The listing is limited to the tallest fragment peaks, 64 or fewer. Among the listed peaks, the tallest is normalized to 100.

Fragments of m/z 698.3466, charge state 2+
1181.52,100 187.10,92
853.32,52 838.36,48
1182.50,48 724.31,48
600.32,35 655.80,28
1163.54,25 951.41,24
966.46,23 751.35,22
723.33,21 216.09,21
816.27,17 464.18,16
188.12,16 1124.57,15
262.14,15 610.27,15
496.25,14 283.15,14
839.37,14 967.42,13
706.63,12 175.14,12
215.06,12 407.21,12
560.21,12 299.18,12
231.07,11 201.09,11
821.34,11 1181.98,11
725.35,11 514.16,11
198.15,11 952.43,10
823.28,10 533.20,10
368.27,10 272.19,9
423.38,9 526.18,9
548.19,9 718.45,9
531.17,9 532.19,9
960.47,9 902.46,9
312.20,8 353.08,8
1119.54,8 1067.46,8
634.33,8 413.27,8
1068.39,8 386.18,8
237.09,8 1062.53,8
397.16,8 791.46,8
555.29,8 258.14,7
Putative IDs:
* TLGGTLENNAYSR	0.99
PTMs: none | Molecular formula: C58H94N18O22 | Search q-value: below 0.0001 | Residues the ladder does not order: T1-L2, A10-Y11
Interpreted peaks: 1181.52 [y11], 187.10 [a2], 853.32 [y7], 724.31 [y6], 1163.54 [y11-H2O], 966.46 [y8], 1124.57 [y10], 262.14 [y2], 610.27 [y5], 496.25 [y4], 967.42 [y8 isotope], 175.14 [y1], 215.06 [b2], 407.21 [y3-H2O], 725.35 [y6 isotope], 272.19 [b3], 1067.46 [y9]

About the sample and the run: Sample: Trichodesmium erythraeum IMS101. The proteins had been digested by trypsin. Data acquired on Orbitrap Fusion. Expect fragment mass errors of up to 0.5 m/z.